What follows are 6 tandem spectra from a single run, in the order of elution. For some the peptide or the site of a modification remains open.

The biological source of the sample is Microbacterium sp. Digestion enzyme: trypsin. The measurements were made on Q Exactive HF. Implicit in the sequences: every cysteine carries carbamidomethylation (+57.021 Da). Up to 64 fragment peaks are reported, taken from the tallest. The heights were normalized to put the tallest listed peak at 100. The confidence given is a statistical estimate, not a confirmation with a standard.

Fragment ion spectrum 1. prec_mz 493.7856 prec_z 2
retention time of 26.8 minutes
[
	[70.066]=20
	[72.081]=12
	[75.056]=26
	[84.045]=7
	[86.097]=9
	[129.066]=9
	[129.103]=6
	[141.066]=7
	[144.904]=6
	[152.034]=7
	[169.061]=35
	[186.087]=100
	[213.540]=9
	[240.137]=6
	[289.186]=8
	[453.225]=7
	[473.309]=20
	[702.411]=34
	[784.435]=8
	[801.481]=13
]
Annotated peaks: 289.186 is y3; 473.309 is y5; 702.411 is y7; 801.481 is y8; 186.087 is b2; 129.103 is y1-H2O; 169.061 is b2-NH3; 72.081 is immonium V; 84.045 is immonium Q-NH3; 86.097 is immonium L/I
Suggested sequence: GQVTQALAAK, probability 90%
Mass error: +1.0 ppm
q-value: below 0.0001

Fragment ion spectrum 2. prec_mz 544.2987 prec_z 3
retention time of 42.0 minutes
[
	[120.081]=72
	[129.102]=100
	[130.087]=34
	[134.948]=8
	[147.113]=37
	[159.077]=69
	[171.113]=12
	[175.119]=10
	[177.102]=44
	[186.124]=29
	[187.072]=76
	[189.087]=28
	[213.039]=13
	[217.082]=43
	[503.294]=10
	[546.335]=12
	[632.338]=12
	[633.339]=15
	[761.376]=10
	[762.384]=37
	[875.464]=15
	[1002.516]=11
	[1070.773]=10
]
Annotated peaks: no ion series assigned
Suggested sequence: unidentified

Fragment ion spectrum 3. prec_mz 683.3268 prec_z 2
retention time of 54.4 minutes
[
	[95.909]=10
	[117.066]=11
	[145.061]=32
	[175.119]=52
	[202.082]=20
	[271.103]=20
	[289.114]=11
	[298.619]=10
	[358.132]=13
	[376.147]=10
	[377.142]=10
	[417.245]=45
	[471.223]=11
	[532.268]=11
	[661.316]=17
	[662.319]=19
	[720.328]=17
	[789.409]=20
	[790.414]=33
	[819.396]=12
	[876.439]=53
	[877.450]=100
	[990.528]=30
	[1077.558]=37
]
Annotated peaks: no ion series assigned
Suggested sequence: unknown

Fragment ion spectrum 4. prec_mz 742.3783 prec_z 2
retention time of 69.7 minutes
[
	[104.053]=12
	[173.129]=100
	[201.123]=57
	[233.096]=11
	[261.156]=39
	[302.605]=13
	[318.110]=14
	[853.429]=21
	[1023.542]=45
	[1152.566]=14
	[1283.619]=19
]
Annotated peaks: 261.156 is y2; 853.429 is y7; 1023.542 is y9; 1283.619 is y11; 201.123 is b2; 173.129 is a2; 318.110 is MEG internal; 104.053 is immonium M
Suggested sequence: SIMEGIQYSTINK, probability 90%
Mass error: +2.2 ppm
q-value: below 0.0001

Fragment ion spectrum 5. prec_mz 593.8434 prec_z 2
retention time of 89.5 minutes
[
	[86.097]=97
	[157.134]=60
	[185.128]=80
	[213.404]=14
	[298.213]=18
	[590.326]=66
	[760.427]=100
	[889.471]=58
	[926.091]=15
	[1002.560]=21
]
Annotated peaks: 590.326 is y6; 760.427 is y8; 889.471 is y9; 1002.560 is y10; 185.128 is b2; 298.213 is b3; 157.134 is a2; 86.097 is immonium L/I
Suggested sequence: ALLEGLSALSGR, probability 90%
Mass error: +0.4 ppm
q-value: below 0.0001

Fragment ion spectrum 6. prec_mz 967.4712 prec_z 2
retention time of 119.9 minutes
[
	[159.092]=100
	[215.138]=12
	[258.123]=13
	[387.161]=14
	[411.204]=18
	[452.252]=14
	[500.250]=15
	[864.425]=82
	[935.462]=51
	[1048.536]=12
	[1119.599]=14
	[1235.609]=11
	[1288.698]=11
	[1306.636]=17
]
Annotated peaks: 452.252 is y4; 864.425 is y7; 935.462 is y8; 1048.536 is y9; 500.250 is b4; 411.204 is b3-H2O; 215.138 is a2; 258.123 is WA internal; 159.092 is immonium W
Suggested sequence: ELWAEADAIAPWEGTFK, probability 90%
Mass error: +1.1 ppm
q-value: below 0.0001